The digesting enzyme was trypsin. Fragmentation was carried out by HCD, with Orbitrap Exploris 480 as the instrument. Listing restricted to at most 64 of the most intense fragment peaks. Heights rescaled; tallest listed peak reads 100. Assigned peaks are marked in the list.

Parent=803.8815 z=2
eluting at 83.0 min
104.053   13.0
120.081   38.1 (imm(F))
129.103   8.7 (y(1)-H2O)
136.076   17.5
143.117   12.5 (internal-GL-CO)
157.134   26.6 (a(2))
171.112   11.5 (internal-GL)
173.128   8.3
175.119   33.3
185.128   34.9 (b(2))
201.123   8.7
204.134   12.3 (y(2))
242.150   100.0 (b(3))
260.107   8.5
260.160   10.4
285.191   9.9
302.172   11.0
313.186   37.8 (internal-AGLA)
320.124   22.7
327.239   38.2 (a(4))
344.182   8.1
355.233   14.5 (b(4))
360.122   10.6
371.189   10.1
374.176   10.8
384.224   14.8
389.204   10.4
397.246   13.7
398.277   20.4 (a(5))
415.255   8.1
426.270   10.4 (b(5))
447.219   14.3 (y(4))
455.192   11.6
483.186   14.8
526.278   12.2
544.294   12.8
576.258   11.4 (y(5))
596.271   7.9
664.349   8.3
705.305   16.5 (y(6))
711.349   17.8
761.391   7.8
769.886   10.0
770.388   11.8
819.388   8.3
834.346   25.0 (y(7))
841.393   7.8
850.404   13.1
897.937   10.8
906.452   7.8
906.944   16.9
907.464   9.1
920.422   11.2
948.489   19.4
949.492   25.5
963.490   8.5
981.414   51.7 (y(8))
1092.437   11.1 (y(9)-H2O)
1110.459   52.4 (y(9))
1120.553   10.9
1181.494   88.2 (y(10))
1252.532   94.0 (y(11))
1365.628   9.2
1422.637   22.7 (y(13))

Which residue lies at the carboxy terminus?
Lysine, written K.

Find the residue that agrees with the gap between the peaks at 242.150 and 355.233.
The spacing comes out at 113.083. That corresponds to leucine or isoleucine (L/I), residue mass 113.084.

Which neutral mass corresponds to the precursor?
The m/z less the proton mass (1.00728), all multiplied by 2, is 1605.748 Da.

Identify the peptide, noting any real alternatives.
* LAGLAAEFEEENEGK - near certain, 99%

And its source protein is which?
RepB replication protein (repBp10, Q1M8C3, Rhizobium johnstonii), residues 315 to 329.

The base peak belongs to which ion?
The identity of the m/z 242.150 peak is b(3): the first 3 residues (LAG), charge 1+.